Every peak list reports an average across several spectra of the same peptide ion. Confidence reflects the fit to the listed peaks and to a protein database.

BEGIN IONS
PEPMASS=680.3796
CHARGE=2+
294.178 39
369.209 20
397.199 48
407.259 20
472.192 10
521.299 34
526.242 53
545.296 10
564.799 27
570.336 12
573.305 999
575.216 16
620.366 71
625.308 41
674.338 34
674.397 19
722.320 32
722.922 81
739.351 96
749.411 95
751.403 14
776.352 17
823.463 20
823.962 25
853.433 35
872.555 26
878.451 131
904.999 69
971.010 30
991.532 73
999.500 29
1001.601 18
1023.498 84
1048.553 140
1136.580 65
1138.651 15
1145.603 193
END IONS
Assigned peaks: 294.18: y2, 407.26: y3, 521.30: y4, 620.37: y5, 749.41: y6, 878.45: y7, 991.53: y8, 1048.55: y9, 1145.60: y10, 573.31: y10++, 369.21: b4, 564.80: y10-NH3++, 397.20: int. PGIE, 472.19: int. EEVN, 526.24: int. PGIEE, 625.31: int. PGIEEV
Rank 1: TIPGIEEVNIFK
Est. probability: 0.99
Mods: none | Molecular formula: C63H102N14O19 | Bonds covered: 9 of 11 | Order not shown by the fragments: T1-I2, F11-K12

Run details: Sample from Zea mays. The technique used to fragment the peptides was CID.